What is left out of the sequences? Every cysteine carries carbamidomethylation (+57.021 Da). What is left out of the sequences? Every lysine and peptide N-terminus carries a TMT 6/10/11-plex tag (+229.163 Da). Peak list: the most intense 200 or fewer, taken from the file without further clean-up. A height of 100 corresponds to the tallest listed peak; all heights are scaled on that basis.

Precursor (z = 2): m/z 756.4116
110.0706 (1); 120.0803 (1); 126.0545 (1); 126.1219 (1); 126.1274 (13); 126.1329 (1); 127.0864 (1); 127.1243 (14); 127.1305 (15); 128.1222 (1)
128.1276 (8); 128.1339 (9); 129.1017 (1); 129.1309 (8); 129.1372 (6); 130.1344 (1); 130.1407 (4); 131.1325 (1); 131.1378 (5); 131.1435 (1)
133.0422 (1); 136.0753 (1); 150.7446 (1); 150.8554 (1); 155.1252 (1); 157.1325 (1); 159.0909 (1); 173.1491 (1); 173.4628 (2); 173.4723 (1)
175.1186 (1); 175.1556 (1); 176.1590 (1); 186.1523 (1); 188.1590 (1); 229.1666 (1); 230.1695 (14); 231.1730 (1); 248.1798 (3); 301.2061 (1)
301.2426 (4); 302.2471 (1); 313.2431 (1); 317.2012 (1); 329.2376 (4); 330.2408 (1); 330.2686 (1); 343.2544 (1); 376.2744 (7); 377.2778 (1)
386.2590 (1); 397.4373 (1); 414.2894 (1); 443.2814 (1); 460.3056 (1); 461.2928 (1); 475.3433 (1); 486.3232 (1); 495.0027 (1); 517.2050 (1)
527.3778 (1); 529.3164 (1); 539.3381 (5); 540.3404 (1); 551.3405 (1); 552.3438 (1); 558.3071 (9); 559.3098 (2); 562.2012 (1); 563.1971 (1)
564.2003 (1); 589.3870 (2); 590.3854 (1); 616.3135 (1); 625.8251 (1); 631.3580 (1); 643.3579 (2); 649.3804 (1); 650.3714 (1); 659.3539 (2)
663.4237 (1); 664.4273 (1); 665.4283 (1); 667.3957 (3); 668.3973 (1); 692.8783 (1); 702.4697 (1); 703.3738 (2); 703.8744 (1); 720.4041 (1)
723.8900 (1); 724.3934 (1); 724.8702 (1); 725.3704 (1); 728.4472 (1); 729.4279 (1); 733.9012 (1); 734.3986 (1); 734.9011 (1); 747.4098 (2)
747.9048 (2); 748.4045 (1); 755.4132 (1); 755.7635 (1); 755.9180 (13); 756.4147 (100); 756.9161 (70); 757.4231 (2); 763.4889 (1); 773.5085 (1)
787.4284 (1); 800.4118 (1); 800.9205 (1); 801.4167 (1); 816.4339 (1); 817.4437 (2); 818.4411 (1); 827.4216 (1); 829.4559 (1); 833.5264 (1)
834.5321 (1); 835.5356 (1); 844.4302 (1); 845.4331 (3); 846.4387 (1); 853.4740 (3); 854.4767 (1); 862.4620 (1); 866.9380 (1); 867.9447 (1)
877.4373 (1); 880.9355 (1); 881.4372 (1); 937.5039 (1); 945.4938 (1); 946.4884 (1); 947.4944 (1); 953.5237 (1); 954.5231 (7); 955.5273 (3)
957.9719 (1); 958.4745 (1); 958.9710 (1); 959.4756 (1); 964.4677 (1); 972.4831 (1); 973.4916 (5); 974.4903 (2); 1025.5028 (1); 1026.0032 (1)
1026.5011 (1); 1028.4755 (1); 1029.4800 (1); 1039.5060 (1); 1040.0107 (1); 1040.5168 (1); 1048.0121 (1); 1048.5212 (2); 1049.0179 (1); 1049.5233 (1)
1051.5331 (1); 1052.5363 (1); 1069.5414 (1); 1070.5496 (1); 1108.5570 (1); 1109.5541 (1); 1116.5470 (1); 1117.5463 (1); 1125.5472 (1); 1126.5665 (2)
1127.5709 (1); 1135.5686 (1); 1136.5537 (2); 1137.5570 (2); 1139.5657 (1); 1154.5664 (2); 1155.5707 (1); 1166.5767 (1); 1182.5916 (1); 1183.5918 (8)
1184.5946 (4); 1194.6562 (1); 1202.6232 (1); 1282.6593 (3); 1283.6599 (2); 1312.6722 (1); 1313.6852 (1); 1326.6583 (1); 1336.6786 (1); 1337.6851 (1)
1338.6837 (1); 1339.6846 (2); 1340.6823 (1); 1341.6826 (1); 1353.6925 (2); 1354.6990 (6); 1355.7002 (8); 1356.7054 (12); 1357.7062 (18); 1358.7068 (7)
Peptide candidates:
  VGGDTWQYK - 0.99
Molecular formula: C64[13C]8H108N14[15N]2O19; Theoretical neutral mass: 1510.8186 Da; Mass error: -6.6 ppm; Intensity explained: 71%; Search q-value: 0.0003; Protein match: non-specific serine/threonine protein kinase (CTHT_0041130, G0SA62); Residues: 833-841
Matched peaks: 126.1219 -> reporter ion, 126.1274 -> reporter ion, 126.1329 -> reporter ion, 127.1243 -> reporter ion, 127.1305 -> reporter ion, 128.1222 -> reporter ion, 128.1276 -> reporter ion, 128.1339 -> reporter ion, 129.1309 -> reporter ion, 129.1372 -> reporter ion, 130.1344 -> reporter ion, 130.1407 -> reporter ion, 131.1325 -> reporter ion, 131.1378 -> reporter ion, 131.1435 -> reporter ion, 136.0753 -> immonium Y, 159.0909 -> immonium W, 230.1695 -> tag ion, 231.1730 -> tag ion+i, 301.2426 -> a1, 302.2471 -> a1+i, 329.2376 -> b1, 330.2408 -> b1+i, 376.2744 -> y1, 377.2778 -> y1+i, 386.2590 -> b2, 443.2814 -> b3, 539.3381 -> y2, 540.3404 -> y2+i, 558.3071 -> b4, 559.3098 -> b4+i, 631.3580 -> a5, 649.3804 -> y3-H2O, 650.3714 -> y3-NH3, 659.3539 -> b5, 667.3957 -> y3, 668.3973 -> y3+i, 747.4098 -> prec-H2O²⁺, 747.9048 -> prec-NH3²⁺, 748.4045 -> prec-NH3²⁺+i, 756.4147 -> prec²⁺, 756.9161 -> prec²⁺+i, 757.4231 -> prec²⁺+2i, 817.4437 -> a6, 818.4411 -> a6+i, 827.4216 -> b6-H2O, 845.4331 -> b6, 846.4387 -> b6+i, 853.4740 -> y4, 854.4767 -> y4+i, 937.5039 -> y5-NH3, 945.4938 -> a7, 954.5231 -> y5, 955.5273 -> y5+i, 973.4916 -> b7, 974.4903 -> b7+i, 1051.5331 -> y6-H2O, 1052.5363 -> y6-H2O+i, 1069.5414 -> y6, 1070.5496 -> y6+i, 1108.5570 -> y7-H2O, 1109.5541 -> y7-H2O+i, 1126.5665 -> y7, 1127.5709 -> y7+i, 1136.5537 -> b8, 1137.5570 -> b8+i, 1183.5918 -> y8, 1184.5946 -> y8+i

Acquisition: The sample derives from Thermochaetoides thermophila. Conditions of this sample: strain: CGMCC 3.17990; material: mycelium; medium: CCM medium; time: 3 days growth; temperature: 30, 50 and 55 °C mixed in one TMT set; fraction: 8. The proteins had been digested by trypsin. Instrument: Q Exactive Plus, HCD.